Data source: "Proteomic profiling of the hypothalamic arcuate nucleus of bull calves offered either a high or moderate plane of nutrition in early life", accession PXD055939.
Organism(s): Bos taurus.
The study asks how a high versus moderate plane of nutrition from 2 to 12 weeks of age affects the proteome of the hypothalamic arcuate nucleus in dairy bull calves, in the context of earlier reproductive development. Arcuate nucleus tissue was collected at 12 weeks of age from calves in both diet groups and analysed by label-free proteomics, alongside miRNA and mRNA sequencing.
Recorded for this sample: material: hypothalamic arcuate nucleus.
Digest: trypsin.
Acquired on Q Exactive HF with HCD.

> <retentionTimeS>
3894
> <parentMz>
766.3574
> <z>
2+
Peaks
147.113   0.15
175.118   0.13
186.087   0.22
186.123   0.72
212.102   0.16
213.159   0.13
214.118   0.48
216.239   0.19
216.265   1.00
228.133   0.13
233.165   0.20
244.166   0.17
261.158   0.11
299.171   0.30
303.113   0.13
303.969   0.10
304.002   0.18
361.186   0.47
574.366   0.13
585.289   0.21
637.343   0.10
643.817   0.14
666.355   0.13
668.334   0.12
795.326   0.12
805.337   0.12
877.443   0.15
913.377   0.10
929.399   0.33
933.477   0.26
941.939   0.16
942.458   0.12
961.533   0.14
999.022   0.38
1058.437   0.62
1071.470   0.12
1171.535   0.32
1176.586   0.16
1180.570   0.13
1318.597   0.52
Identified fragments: 147.113 = y1 +K, 668.334 = y6, 929.399 = y8 +C(cam)T, 1058.437 = y9 +E, 1171.535 = y10 +I, 1318.597 = y11 +F, 214.118 = b2 +NV, 361.186 = b3 +F, 186.123 = a2
Call: NVFIEC(cam)TGTDFTK
Confidence: high, 99%
Alternatives: none close
Modifications: carbamidomethylation on C6 | Formula: C67H102N16O23S | Mass error: -1.4 ppm | Matched intensity: 39% | Bonds covered: 6 of 12 | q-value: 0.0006 | From protein: Phenylalanine--tRNA ligase beta subunit (FARSB, A0AAA9SPL5) | Species: Bos taurus | Measured neutral mass: 1530.700 Da